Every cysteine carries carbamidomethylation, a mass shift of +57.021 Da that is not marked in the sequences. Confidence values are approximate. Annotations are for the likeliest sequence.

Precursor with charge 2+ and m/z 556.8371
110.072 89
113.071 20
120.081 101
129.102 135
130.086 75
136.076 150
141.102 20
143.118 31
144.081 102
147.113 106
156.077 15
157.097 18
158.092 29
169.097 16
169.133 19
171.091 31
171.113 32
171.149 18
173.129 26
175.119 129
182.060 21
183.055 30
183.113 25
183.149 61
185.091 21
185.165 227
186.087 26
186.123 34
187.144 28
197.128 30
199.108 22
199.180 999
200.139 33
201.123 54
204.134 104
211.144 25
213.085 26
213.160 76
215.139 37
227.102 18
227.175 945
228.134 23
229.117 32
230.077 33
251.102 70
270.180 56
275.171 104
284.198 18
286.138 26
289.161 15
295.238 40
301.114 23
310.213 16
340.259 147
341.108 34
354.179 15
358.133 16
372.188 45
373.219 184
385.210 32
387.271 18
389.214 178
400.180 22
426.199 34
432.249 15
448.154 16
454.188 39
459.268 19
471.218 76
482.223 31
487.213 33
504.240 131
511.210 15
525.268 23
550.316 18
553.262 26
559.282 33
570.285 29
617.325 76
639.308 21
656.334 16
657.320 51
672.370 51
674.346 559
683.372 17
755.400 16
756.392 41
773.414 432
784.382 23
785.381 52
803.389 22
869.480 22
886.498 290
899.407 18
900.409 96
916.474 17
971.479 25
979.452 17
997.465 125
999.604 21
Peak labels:
- y1, 147.113
- y2, 204.134
- y3, 275.171
- y4, 389.214
- y5, 504.240
- y6, 617.325
- y7, 674.346
- y8, 773.414
- y9, 886.498
- b2, 227.175
- b3, 340.259
- y1-H2O, 129.102
- y1-NH3, 130.086
- y2-H2O, 186.123
- y4-NH3, 372.188
- y5-NH3, 487.213
- y7-H2O, 656.334
- y7-NH3, 657.320
- y8-H2O, 755.400
- y8-NH3, 756.392
- y9-NH3, 869.480
- a2, 199.180
- GL-CO internal, 143.118
- VG internal, 157.097
- NA-CO internal, 158.092
- GL internal, 171.113
- LV-CO internal, 185.165
- NA internal, 186.087
- LD-CO internal, 201.123
- LV internal, 213.160
- LD internal, 229.117
- DN internal, 230.077
- LVG internal, 270.180
- GLD internal, 286.138
- DNA internal, 301.114
- DNAG internal, 358.133
- VGLD internal, 385.210
- GLDN internal, 400.180
Possible peptides: {"LLLVGLDNAGK": 0.99}
Modifications: none
Chemical formula: C50H89N13O15
Calculated mass: 1111.6601 Da
Precursor mass error: -0.4 ppm
Explained intensity: 68%
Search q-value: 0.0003
Measured neutral mass: 1111.660 Da
Residues whose order the peaks leave open: none

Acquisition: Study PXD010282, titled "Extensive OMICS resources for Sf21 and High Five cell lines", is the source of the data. The study's record names Spodoptera frugiperda and Trichoplusia ni. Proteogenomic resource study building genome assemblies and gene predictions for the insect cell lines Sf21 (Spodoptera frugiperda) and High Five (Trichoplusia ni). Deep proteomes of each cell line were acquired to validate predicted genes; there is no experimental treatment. Proteolysis: trypsin. Fragments with a clear isotope pattern were recalculated as singly charged ions.